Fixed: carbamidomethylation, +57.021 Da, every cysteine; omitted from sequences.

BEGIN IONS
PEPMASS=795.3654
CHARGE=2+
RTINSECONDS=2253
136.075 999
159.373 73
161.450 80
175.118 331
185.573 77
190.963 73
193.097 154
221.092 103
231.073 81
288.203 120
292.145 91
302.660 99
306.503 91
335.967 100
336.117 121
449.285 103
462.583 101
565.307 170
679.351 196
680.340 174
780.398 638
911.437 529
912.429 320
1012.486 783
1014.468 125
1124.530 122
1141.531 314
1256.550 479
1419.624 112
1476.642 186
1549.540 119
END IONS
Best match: LGYN[Deamidated]ETMTNNYLR - secure
Monoisotopic mass: 1588.7192 Da | Share of listed intensity explained: 74% | From protein: GldJ (gldJ, A5FJM9) | Organism: Flavobacterium johnsoniae | Precursor neutral mass: 1588.716 Da | Stretches of unproven order: N10-Y11
Ion assignments: [(136.075, "immonium Y"), (1012.486, "y8"), (780.398, "y6"), (911.437, "y7"), (1256.550, "y10"), (175.118, "y1"), (1141.531, "y9"), (679.351, "y5"), (1476.642, "y12"), (565.307, "y4"), (193.097, "int. GY-CO"), (336.117, "int. GYN[Deamidated]"), (288.203, "y2"), (1419.624, "y11"), (221.092, "int. GY")]

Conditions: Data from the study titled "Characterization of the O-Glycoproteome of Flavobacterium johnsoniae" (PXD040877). The sample material stems from Flavobacterium johnsoniae UW101. Recorded for this sample: strain: UW101; extract: SDS-PAGE gel bands, trypsin digest. The proteins underwent trypsin digestion. MS instrument: Orbitrap Fusion Lumos.